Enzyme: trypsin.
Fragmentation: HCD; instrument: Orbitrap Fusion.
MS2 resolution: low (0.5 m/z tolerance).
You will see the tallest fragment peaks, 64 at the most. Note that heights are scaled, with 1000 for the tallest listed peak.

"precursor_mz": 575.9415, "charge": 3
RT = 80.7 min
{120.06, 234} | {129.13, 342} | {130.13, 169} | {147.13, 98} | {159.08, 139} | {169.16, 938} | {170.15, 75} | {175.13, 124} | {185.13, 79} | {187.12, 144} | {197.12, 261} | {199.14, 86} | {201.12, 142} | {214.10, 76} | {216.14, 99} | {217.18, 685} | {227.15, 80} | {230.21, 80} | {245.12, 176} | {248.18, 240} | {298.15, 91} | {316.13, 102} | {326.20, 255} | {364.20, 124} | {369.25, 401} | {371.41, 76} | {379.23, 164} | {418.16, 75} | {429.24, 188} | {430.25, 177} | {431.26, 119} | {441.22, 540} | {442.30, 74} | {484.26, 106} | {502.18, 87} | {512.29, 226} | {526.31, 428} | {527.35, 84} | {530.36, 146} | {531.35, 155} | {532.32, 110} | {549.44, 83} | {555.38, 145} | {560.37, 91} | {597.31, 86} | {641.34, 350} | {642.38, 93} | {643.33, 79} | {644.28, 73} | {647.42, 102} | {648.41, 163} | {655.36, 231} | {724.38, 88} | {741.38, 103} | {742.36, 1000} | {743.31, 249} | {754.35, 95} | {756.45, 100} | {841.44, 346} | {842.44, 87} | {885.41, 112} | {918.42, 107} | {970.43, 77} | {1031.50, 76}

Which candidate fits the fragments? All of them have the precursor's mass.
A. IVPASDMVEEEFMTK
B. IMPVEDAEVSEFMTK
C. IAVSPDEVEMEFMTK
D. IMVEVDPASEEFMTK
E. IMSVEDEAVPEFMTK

B (IMPVEDAEVSEFMTK).

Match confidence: 0.99
Fragment annotation: 120.06 is immonium F | 129.13 is y1-H2O | 147.13 is y1 | 217.18 is a2 | 227.15 is b2-H2O | 230.21 is y2-H2O | 245.12 is b2 | 248.18 is y2 | 379.23 is y3 | 441.22 is b4 | 442.30 is b4 iso1 | 526.31 is y4 | 527.35 is y4 iso1 | 655.36 is y5 | 724.38 is y6-H2O | 741.38 is y13++ | 742.36 is y6 | 743.31 is y6 iso1 | 756.45 is b7 | 841.44 is y7 | 842.44 is y7 iso1 | 885.41 is b8 | 970.43 is y8